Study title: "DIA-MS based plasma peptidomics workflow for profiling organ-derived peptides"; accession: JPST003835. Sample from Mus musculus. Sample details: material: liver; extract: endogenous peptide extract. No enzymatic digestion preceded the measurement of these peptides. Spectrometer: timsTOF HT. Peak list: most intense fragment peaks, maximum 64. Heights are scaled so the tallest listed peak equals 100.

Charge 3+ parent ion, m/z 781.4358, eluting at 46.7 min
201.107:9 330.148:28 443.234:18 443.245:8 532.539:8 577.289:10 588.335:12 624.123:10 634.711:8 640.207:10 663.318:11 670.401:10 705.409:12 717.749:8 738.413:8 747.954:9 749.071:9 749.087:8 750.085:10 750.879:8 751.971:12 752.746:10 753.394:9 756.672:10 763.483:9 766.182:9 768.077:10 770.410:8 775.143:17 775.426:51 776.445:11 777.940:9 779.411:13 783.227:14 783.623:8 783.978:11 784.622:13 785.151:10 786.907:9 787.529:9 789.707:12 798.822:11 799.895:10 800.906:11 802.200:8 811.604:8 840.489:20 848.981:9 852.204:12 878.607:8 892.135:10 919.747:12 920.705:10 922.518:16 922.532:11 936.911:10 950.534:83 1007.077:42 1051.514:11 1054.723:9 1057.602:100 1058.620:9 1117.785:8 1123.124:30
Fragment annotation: 1057.602 y18^2+ | 950.534 y16^2+ | 775.426 p-18^3+ | 1007.077 y17^2+ | 1123.124 y19^2+ | 330.148 b3 | 840.489 y14^2+ | 443.234 b4 | 663.318 b6 | 201.107 a2 | 749.087 y19^3+
Match: PMTLGYWNTRGLTHSIRLLL
Match probability: 0.90
Competing matches: none
Modifications: none
Chemical formula: C107H172N30O27S
Theoretical neutral mass: 2341.2729 Da
Intensity explained: 43%
Cleavages seen: 5 of 19
Precursor neutral mass: 2341.286 Da
Order not fixed by the main ion series: G5-Y6, W7-L20